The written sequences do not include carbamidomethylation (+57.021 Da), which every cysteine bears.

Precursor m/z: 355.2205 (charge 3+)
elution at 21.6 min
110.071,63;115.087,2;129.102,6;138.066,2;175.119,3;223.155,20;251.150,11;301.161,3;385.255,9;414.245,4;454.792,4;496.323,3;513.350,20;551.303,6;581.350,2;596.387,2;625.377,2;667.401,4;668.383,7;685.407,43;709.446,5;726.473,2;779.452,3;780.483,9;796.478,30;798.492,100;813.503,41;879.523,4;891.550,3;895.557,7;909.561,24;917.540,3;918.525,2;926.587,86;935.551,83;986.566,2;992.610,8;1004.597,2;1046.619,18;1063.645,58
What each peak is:
ion	m/z
y4+	513.350
y6+	726.473
y7+	813.503
y8+	926.587
b2+	251.150
b5+	551.303
b8+	917.540
y1-H2O+	129.102
y4-NH3+	496.323
y6-NH3+	709.446
y7-NH3+	796.478
y8-NH3+	909.561
y8-H2O++	454.792
a2+	223.155
p+	1063.645
SGR internal	301.161
LSGR internal	414.245
imm(H)	110.071
Likeliest peptide: HLSGRPIRK (firm, 99%)
Bond coverage: 5 of 8 | Protein match: GRB10-interacting GYF protein 1 (GIGYF1, O75420) | Order taken from the database: G4-R5, P6-R8

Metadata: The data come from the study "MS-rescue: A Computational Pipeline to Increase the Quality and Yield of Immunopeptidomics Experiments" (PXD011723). The sample derives from Homo sapiens. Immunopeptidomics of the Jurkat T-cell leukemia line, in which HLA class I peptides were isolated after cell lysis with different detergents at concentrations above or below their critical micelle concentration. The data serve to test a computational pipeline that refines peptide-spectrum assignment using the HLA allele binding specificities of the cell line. Sample details: strain: Jurkat; material: cells; health: T-cell acute lymphoblastic leukemia; treatment: lysis with Triton X-100; dose: 0.113% (w/v); detergent concentration: high relative to critical micelle concentration; extract: HLA class I immunoprecipitation (W6/32); fraction: pooled odd fractions. No protease digestion was performed before the peptides were measured. Data were collected on Orbitrap Fusion Lumos.